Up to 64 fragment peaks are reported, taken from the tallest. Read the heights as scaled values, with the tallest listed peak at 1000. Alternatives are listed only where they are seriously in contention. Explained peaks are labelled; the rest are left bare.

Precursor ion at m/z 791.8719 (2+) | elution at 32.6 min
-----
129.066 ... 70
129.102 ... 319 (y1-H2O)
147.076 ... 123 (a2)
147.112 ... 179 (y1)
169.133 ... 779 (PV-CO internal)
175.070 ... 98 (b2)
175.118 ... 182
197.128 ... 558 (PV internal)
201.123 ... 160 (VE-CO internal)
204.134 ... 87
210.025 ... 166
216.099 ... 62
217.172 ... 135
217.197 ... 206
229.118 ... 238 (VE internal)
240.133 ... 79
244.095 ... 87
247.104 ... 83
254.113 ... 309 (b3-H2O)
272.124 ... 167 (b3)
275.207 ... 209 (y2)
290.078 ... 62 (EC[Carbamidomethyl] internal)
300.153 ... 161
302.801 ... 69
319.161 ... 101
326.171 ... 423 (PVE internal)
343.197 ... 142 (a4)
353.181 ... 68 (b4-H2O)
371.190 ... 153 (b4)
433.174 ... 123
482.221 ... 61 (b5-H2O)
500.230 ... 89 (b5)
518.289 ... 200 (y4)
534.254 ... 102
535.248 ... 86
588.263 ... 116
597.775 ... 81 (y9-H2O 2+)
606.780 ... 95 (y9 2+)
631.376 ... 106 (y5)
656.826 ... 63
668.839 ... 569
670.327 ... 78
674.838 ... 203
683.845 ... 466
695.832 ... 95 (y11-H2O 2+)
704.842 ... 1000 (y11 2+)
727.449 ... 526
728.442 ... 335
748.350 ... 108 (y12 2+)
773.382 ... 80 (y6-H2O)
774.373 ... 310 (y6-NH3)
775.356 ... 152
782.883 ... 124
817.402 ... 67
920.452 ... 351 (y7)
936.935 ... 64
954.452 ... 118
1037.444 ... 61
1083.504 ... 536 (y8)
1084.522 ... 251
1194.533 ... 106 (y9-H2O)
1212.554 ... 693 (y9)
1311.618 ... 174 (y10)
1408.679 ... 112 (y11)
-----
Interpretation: SSPVEYEC[Carbamidomethyl]INEKK 99%
Modifications: carbamidomethylation on C8
Chemical formula: C67H107N17O25S
Precursor error: -3.3 ppm
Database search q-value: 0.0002
Taxon: Mus musculus
Precursor neutral mass: 1581.729 Da

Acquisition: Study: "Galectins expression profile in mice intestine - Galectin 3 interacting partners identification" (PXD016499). The sample was sourced from Mus musculus. The sample: strain: C57BL/6; material: jejunum enterocytes. Protein cleavage by trypsin. Fragmentation was carried out by HCD.